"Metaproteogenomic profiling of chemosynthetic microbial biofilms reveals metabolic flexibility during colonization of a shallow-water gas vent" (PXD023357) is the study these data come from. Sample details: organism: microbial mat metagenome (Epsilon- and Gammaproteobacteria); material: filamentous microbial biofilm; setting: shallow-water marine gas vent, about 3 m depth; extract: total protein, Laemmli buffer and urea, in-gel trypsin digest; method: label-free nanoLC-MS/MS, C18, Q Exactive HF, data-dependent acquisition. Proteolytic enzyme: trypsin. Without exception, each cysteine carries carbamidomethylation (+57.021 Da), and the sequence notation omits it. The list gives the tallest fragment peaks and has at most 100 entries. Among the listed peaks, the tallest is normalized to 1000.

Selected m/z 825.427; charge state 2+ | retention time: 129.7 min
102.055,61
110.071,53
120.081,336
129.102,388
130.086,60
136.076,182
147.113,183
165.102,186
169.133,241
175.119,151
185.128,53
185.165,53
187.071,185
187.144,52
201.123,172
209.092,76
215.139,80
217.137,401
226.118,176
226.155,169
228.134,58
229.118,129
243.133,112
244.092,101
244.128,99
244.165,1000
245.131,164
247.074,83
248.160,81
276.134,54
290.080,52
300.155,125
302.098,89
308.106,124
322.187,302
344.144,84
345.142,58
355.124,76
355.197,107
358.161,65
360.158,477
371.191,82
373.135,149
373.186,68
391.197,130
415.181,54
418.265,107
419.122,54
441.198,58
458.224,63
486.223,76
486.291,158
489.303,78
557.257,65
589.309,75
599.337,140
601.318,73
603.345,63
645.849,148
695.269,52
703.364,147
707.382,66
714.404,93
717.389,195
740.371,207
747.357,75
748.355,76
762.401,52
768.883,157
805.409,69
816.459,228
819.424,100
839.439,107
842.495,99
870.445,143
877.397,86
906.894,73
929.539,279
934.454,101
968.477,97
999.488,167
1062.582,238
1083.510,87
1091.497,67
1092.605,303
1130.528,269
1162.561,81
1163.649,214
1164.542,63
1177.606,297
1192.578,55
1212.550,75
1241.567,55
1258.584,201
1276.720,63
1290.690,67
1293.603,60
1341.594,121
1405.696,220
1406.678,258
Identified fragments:
ion	m/z
y1 +K	147.113
y2 +P	244.165
y4 +LE	486.291
y5 +D	601.318
y6 +L	714.404
y7 +K	842.495
y9 +GY	1062.582
y10 +D	1177.606
y10(2+)	589.309
y11 +I	1290.690
y11(2+)	645.849
y12(2+) +D	703.364
y13(2+) +M	768.883
b2 +IM	245.131
b3 +D	360.158
b12	1406.678
y1-H2O	129.102
y1-NH3	130.086
y2-H2O	226.155
y3-H2O	355.197
a2	217.137
DID internal	344.144
DLE internal	358.161
imm(E)	102.055
imm(Y)	136.076
Proposed peptide: IMDIDGYKLDLEPK (confidence 0.99)
Calculated monoisotopic mass: 1648.8382 Da
Intensity explained: 37%
Precursor neutral mass: 1648.839 Da